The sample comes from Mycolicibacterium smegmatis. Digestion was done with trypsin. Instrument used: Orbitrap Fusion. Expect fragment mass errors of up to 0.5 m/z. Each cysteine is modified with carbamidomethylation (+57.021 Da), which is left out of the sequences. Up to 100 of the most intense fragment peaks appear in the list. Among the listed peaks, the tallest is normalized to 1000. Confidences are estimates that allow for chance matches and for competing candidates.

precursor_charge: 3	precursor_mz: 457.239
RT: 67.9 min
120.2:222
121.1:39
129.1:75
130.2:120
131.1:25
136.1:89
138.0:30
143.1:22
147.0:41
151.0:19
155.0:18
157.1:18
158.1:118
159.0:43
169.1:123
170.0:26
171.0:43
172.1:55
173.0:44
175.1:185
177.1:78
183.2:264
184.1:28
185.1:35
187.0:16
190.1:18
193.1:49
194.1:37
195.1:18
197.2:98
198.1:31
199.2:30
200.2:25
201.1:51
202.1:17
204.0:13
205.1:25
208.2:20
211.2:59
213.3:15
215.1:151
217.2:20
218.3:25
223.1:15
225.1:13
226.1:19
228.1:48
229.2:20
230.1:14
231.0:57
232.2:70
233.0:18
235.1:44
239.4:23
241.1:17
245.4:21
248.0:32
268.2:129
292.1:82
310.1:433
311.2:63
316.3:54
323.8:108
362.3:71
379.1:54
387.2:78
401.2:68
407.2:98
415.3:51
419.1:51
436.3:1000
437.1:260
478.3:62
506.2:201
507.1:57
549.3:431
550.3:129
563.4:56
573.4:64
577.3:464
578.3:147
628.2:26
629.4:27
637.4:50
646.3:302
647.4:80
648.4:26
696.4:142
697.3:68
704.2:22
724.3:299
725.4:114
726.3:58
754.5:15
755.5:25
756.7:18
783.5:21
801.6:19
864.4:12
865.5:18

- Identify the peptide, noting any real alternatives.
    DGHPVAFPIGFGR: secure, 99%

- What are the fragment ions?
  120.2: immonium F | 158.1: y1-NH3 | 175.1: y1 | 215.1: y2-NH3 | 232.2: y2 | 292.1: b3-H2O | 310.1: b3 | 323.8: y6++ | 407.2: b4 | 436.3: y4 | 437.1: y4 isotope | 506.2: b5 | 507.1: b5 isotope | 549.3: y5 | 550.3: y5 isotope | 577.3: b6 | 578.3: b6 isotope | 646.3: y6 | 647.4: y6 isotope | 724.3: b7 | 725.4: b7 isotope | 864.4: y8

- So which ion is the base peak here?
  Identity of m/z 436.3: y4 - the last 4 residues (GFGR), charge 1+.

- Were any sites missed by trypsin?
  Missed cleavages: none.

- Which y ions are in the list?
  y1, y2, y4, y5, y6 and y8.